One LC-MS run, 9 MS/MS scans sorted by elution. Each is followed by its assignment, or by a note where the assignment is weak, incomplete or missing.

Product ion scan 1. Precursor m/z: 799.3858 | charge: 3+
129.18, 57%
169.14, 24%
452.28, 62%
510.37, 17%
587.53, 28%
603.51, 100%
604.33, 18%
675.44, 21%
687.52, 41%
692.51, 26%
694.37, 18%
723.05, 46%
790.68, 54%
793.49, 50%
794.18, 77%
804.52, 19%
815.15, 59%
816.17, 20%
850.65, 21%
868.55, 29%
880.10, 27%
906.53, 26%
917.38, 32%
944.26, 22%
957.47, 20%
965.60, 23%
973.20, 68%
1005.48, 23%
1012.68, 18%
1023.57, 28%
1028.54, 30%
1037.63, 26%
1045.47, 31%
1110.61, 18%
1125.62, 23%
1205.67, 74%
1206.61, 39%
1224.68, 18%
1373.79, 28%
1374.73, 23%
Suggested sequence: KSTC[Dioxidation]SSAAPSAPAPAMTISENKSK 35%; else something unlisted 65%
Identified fragments: 692.51 y6; 906.53 y8 +TI; 1037.63 y9 +M; 1205.67 y11 +PA; 603.51 y11(2+); 1373.79 y13 +PA; 687.52 y13(2+); 723.05 y14(2+) +A; 815.15 y16(2+) +PS; 850.65 y17(2+) +A; 973.20 y20(2+) +SSA; 694.37 y21(3+) +C[Dioxidation]; 452.28 b4; 1023.57 b11; 129.18 y1-18; 675.44 y6-17; 1005.48 b11-18; 587.53 b13-18(2+); 1125.62 b23(2+) or y23-18(2+); 793.49 precursor-18(3+); 1206.61 y11 M+1; 1374.73 y13 M+1

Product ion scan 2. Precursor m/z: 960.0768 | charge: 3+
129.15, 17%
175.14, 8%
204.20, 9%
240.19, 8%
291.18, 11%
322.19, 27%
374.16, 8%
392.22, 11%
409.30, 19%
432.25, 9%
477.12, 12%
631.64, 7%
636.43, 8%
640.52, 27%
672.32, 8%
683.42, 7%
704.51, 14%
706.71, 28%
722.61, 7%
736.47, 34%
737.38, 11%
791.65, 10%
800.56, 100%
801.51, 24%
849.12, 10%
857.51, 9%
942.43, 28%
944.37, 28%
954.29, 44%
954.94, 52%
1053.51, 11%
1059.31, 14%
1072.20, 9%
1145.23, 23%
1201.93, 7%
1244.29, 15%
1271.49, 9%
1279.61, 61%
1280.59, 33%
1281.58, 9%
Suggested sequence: M[Oxidation]EN[Ammonia-loss]CLGDSRHEAEKPETSENTETSGK 70%; else something unlisted 30%
Identified fragments: 204.20 y2 +GK; 291.18 y3 +S; 392.22 y4 +T; 1053.51 y10; 1279.61 y12 +PE; 640.52 y12(2+); 704.51 y13(2+) +K; 1059.31 y19(2+); 706.71 y19(3+); 1145.23 y21(2+) +GD; 1201.93 y22(2+) +L; 374.16 b3 +M[Oxidation]EN[Ammonia-loss]; 477.12 b4 +C; 1271.49 b11; 636.43 b11(2+); 800.56 b14(2+) +AEK; 849.12 b15(2+) +P; 1072.20 b19(2+); 129.15 y1-18; 954.94 b17-18(2+); 736.47 b13(2+) or y7; 1244.29 b22(2+) or y23-18(2+); 954.29 precursor-18(3+); 1280.59 y12 M+1

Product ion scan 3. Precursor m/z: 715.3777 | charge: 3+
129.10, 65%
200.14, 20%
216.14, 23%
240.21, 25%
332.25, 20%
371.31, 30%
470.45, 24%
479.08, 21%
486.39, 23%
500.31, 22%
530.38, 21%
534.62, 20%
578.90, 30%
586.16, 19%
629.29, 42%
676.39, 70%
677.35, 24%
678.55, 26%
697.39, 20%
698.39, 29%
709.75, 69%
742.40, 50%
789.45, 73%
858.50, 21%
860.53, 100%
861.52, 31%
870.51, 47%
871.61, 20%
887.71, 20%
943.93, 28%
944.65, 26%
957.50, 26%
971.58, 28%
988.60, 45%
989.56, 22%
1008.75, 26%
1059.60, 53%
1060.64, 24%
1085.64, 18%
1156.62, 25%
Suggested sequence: unidentified

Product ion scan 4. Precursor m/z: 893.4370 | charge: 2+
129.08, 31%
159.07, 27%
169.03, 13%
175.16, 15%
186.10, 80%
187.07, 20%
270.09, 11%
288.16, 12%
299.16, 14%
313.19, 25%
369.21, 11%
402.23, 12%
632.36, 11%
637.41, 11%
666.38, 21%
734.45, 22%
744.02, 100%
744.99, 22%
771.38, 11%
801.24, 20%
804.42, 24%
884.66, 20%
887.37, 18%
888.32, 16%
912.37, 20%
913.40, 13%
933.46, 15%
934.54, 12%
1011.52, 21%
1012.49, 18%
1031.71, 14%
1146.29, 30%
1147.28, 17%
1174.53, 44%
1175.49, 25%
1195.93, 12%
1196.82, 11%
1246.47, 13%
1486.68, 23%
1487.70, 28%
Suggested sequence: GQIPSKYVMDQEFSR selected as M+1 99%
Modified residues: none
Formula: C78H121N21O25S
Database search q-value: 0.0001
From protein: Disks large homolog 5 (Dlg5, E9Q9R9)
Protein positions: 1652-1666
Identified fragments: 175.16 y1 +R; 666.38 y5; 912.37 y7 +MD; 1011.52 y8 +V; 1174.53 y9 +Y; 1486.68 y12 +PSK; 744.02 y12(2+); 186.10 b2 +GQ; 299.16 b3 +I; 169.03 b2-17; 913.40 y7 M+1; 1175.49 y9 M+1

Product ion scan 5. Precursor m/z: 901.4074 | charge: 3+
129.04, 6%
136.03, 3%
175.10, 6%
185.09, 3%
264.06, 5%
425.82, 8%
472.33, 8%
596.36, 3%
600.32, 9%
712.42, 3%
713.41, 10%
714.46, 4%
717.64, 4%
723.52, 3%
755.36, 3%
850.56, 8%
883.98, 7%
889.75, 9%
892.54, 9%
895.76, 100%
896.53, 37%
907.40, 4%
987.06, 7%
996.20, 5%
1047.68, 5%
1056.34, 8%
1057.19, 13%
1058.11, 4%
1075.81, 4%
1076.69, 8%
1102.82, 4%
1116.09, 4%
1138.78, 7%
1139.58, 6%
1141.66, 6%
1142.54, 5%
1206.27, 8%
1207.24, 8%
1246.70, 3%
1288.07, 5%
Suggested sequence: QYEMGE[Dehydrated]CTRGGFCNFM[Oxidation]HLKPISR 40%; else QYEMGECT[Dehydrated]RGGFCNFM[Oxidation]HLKPISR 35%; else something unlisted 25%
Identified fragments (first sequence): 175.10 y1 +R; 472.33 y4 +PIS; 600.32 y5 +K; 713.41 y6 +L; 850.56 y7 +H; 425.82 y7(2+); 889.75 y15(2+); 1047.68 y18(2+) +E[Dehydrated]CT; 1141.66 y20(2+) +MG; 1206.27 y21(2+) +E; 1288.07 y22(2+) +Y; 1116.09 b19(2+); 264.06 a2; 895.76 precursor-18(3+); 136.03 imm Y; 714.46 y6 M+1

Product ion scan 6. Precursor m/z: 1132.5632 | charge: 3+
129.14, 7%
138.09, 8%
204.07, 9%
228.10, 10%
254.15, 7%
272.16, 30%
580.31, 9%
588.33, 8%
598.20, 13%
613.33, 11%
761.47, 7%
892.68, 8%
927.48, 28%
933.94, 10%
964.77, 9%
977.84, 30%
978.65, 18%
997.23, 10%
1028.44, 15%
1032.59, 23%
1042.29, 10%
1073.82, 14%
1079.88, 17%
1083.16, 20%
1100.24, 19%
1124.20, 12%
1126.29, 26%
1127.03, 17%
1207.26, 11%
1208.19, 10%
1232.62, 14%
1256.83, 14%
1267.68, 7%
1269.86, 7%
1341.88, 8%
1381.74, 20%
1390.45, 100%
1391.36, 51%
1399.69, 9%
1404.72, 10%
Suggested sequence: ASLGSSLPGLVNQTDKEKGISSDSESVASCNSVK selected as M+1 90%
Modified residues: none
Formula: C139H236N40O56S
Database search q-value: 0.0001
From protein: Neuron navigator 2 (Nav2, V9GXT3)
Protein positions: 1180-1213
Identified fragments: 1399.69 y14; 1207.26 y23(2+); 1256.83 y24(2+) +V; 1341.88 y26(2+) +GL; 1390.45 y27(2+) +P; 927.48 y27(3+); 1079.88 y32(3+); 272.16 b3 +ASL; 1042.29 b21(2+); 129.14 y1-18; 228.10 y2-18; 254.15 b3-18; 598.20 b7-18; 588.33 a7; 1126.29 precursor-18(3+)

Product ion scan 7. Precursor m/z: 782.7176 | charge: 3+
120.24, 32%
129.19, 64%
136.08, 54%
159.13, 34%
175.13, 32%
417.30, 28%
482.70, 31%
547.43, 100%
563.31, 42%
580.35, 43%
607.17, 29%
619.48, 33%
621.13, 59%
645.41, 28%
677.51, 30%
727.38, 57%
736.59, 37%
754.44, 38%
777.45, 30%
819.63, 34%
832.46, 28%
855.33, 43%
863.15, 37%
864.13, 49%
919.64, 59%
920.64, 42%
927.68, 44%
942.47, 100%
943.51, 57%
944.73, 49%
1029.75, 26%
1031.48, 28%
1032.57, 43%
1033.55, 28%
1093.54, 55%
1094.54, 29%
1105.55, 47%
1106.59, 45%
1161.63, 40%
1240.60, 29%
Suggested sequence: RVHLLSEEEFYSQFYNQR selected as M+1 99%
Modified residues: none
Formula: C106H153N29O32
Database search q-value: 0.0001
From protein: single-stranded DNA cytosine deaminase (Apobec3, B9ZZS2)
Protein positions: 232-249
Identified fragments: 175.13 y1 +R; 417.30 y3 +NQ; 580.35 y4 +Y; 727.38 y5 +F; 855.33 y6 +Q; 942.47 y7 +S; 1105.55 y8 +Y; 864.13 y13(2+); 619.48 b5; 482.70 b8(2+) +SEE; 1093.54 b9 +E; 547.43 b9(2+); 1240.60 b10 +F; 621.13 b10(2+); 120.24 imm F; 136.08 imm Y; 943.51 y7 M+1; 1094.54 b9 M+1

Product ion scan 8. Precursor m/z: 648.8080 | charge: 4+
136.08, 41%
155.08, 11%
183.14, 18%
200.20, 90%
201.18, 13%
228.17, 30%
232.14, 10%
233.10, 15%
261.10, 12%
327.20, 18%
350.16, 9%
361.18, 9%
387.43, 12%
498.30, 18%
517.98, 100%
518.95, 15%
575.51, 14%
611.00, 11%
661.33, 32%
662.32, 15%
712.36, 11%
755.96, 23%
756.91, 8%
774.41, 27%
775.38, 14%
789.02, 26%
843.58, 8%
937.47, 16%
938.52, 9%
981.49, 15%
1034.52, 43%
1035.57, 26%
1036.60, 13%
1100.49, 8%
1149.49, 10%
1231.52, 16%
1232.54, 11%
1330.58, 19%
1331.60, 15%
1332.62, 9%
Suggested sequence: NLVMFRNEGFYADPYLYHEGR selected as M+1 75%; else NLVMFRN[Deamidated]EGFYADPYLYHEGR 10%; else something unlisted 15%
Identified fragments (first sequence): 232.14 y2 +GR; 361.18 y3 +E; 498.30 y4 +H; 661.33 y5 +Y; 774.41 y6 +L; 937.47 y7 +Y; 1034.52 y8 +P; 517.98 y8(2+); 1149.49 y9 +D; 575.51 y9(2+); 611.00 y10(2+) +A; 712.36 y17(3+); 755.96 y18(3+) +M; 789.02 y19(3+) +V; 228.17 b2 +NL; 327.20 b3 +V; 200.20 a2; 136.08 imm Y; 662.32 y5 M+1; 775.38 y6 M+1; 938.52 y7 M+1; 1035.57 y8 M+1

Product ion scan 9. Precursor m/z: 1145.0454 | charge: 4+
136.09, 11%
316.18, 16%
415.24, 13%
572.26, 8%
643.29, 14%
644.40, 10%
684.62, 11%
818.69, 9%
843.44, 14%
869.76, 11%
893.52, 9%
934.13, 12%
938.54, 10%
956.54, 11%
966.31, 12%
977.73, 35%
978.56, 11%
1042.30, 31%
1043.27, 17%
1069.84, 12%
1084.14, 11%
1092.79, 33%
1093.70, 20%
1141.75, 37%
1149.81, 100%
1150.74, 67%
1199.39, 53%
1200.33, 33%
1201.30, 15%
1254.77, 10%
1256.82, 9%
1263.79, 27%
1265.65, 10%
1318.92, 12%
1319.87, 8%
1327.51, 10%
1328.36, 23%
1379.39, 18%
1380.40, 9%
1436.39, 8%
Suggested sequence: WEVLDSLLAQYGTVENCEQVNTESETAVVNVTYSNREQTR selected as M+2 25%; else WEVLDSLLAQYGTVENCEQVN[Deamidated]TESETAVVNVTYSNREQTR selected as M+1 20%; else WEVLDSLLAQYGTVENCEQVNTESETAVVNVTYSN[Deamidated]REQTR selected as M+1 20%; else WEVLDSLLAQYGTVENCEQVNTESETAVVN[Deamidated]VTYSNREQTR selected as M+1 10%; else something unlisted 25%
Identified fragments (first sequence): 684.62 y11(2+); 869.76 y15(2+); 934.13 y16(2+) +E; 977.73 y17(2+) +S; 1042.30 y18(2+) +E; 1092.79 y19(2+) +T; 1149.81 y20(2+) +N; 1199.39 y21(2+) +V; 1327.51 y23(2+) +EQ; 1379.39 y24(2+) +C; 1436.39 y25(2+) +N; 316.18 b2 +WE; 415.24 b3 +V; 643.29 b5 +LD; 843.44 b7 +SL; 956.54 b8 +L; 938.54 b8-18; 136.09 imm Y

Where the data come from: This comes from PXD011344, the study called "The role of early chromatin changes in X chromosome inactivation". Sample organism: Mus musculus. Conditions of this sample: strain: TX1072 female embryonic stem cell line or derived clone; material: embryonic stem cell nuclear extract; extract: anti-FLAG immunoprecipitation, on-bead digest. For digestion, trypsin was used. Tandem mass spectra were obtained on Orbitrap Fusion by means of HCD fragmentation. Low-resolution MS/MS; allow 0.5 m/z on fragment masses.